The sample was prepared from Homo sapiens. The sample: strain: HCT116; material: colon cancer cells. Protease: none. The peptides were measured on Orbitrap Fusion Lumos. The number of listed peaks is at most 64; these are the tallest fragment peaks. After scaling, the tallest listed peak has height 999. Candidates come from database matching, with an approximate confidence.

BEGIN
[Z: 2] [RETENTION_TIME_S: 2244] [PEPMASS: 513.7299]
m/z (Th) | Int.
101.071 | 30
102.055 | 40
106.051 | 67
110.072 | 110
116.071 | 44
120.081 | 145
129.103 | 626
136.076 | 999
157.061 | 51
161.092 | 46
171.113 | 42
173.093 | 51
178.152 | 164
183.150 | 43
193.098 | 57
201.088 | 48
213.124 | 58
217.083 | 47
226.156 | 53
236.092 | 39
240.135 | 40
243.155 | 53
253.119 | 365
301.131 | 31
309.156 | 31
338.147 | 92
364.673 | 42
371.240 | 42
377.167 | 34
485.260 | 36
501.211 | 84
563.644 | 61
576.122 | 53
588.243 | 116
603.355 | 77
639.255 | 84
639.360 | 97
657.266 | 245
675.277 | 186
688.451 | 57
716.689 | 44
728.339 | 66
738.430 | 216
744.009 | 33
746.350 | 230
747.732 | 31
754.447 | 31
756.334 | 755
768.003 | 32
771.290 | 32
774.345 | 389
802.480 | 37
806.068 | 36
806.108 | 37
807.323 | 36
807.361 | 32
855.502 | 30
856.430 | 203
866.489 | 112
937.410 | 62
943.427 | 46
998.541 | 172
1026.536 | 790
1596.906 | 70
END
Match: AEHYSSVYA
Confidence in the match: 99%
Molecular formula: C46H63N11O16; Calculated mass: 1025.4454 Da; Bond coverage: 7 of 8; Observed mass: 1025.445 Da; Order taken from the database: A1-E2
Peak assignments:
m/z 253.119: y2
m/z 201.088: b2
m/z 338.147: b3
m/z 501.211: b4
m/z 588.243: b5
m/z 675.277: b6
m/z 774.345: b7
m/z 937.410: b8
m/z 657.266: b6-H2O
m/z 756.334: b7-H2O
m/z 173.093: a2
m/z 746.350: a7
m/z 301.131: int HY
m/z 102.055: immonium E
m/z 110.072: immonium H
m/z 136.076: immonium Y